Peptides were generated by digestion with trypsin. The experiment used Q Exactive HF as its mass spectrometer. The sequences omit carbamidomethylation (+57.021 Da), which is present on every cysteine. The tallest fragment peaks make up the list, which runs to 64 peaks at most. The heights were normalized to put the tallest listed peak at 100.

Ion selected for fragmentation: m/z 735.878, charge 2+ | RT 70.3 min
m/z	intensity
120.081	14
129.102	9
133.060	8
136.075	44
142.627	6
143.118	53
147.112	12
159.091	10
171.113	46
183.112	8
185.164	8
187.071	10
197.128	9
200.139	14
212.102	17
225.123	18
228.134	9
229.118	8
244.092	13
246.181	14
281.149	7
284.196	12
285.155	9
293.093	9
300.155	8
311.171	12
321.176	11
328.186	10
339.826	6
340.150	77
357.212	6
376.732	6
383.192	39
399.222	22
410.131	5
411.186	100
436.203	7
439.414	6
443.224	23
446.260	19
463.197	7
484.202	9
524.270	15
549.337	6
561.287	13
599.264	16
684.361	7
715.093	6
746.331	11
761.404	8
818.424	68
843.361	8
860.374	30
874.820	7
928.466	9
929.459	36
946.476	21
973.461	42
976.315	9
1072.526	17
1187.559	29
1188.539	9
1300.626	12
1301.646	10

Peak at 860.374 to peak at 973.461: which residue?
The observed gap, 113.087, agrees with the residue mass of leucine or isoleucine (L/I), 113.084.

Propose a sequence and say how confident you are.
AVLDVLNFYDSSK (confident, 99%)

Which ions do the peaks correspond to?
y1 +K 147.112
y3 +SS 321.176
y4 +D 436.203
y5 +Y 599.264
y6 +F 746.331
y7 +N 860.374
y8 +L 973.461
y9 +V 1072.526
y10 +D 1187.559
y11 +L 1300.626
b2 +AV 171.113
b3 +L 284.196
b4 +D 399.222
y1-H2O 129.102
a2 143.118
internal-VLD 328.186
imm. F 120.081
imm. Y 136.075

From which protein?
non-specific serine/threonine protein kinase (LOC116290823, A0A6P8HDN0, Actinia tenebrosa), residues 107 to 119.